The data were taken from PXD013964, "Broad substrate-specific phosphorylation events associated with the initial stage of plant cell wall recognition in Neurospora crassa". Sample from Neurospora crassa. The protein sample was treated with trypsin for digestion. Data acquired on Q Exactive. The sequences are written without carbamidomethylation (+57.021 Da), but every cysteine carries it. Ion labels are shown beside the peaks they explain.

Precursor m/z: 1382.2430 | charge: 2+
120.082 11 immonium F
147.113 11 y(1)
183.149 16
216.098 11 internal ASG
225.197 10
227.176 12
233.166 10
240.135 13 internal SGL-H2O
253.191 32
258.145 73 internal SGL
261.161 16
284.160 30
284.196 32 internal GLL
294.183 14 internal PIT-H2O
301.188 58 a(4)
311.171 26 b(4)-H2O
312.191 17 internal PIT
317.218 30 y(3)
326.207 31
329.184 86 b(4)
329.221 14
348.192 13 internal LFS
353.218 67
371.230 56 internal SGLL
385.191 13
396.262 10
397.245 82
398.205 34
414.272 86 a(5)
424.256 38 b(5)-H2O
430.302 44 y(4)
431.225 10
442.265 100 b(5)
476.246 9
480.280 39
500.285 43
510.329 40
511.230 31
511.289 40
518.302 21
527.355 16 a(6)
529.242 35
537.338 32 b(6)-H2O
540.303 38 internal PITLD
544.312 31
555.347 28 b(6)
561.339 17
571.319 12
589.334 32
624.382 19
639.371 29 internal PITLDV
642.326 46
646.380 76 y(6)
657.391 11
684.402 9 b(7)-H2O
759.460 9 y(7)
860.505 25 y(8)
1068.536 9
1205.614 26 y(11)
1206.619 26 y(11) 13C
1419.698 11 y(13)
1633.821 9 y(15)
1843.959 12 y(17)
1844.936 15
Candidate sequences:
#1 LASGLLFSMPITLDVSEETISELGLK [confident]
PTMs: none
Formula: C124H207N27O41S
Theoretical neutral mass: 2762.4664 Da
Mass error: +1.8 ppm
Matched intensity: 56%
Cleavages seen: 13 of 25
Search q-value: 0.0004
From protein: Sulfate adenylyltransferase (cys-11, Q7SE75)
Protein positions: 73-98
Precursor neutral mass: 2762.471 Da
Order not fixed by the main ion series: L1-G4, F7-M9, P10-I11, T12-L13, D14-V15, S16-E18, S21-E22, G24-L25